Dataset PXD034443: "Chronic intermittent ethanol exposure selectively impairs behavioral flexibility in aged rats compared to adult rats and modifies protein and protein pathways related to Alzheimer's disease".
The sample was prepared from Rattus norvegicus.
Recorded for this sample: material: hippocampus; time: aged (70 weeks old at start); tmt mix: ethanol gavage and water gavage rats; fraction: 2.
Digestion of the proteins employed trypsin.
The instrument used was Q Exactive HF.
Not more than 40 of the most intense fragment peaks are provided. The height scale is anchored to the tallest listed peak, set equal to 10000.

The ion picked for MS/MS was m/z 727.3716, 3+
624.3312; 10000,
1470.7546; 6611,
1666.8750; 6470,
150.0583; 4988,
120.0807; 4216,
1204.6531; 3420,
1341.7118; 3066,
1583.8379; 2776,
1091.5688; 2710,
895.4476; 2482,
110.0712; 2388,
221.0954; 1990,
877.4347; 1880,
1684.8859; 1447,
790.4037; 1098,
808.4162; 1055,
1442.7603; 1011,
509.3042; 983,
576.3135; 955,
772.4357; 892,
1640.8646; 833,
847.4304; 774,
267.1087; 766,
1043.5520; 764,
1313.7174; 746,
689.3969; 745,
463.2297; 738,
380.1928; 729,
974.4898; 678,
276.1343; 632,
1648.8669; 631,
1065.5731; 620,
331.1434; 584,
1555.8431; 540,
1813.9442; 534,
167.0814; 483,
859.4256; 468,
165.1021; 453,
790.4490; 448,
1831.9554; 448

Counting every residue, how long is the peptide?
Number of residues: 17.

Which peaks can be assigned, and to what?
| m/z | ion |
|---|---|
| 624.3312 | b3 |
| 1470.7546 | b11 |
| 1666.8750 | b13-H2O |
| 150.0583 | y1 |
| 120.0807 | imm. F |
| 1204.6531 | b9 |
| 1341.7118 | b10 |
| 1583.8379 | b12 |
| 1091.5688 | b8 |
| 895.4476 | b6 |
| 110.0712 | imm. H |
| 221.0954 | y2 |
| 877.4347 | b6-H2O |
| 1684.8859 | b13 |
| 790.4037 | b5-H2O |
| 808.4162 | b5 |
| 1442.7603 | a11 |
| 509.3042 | b2 |
| 576.3135 | internal PVLHE |
| 267.1087 | internal HE |
| 1313.7174 | a10 |
| 689.3969 | internal PVLHEL |
| 380.1928 | internal LHE |
| 974.4898 | b7-H2O |
| 276.1343 | internal FQ |
| 331.1434 | y3-H2O |
| 1555.8431 | a12 |
| 1813.9442 | b14-H2O |
| 1831.9554 | b14 |

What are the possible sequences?
[+304.2071]-GFDPSSPVLHELTFQAM (confidence 0.99)

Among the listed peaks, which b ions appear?
b2, b3, b5, b6, b8, b9, b10, b11, b12, b13 and b14.

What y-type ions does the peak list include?
y1 and y2.

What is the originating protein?
Syntaxin-binding protein 1 (Stxbp1, P61765), residues 236 to 252.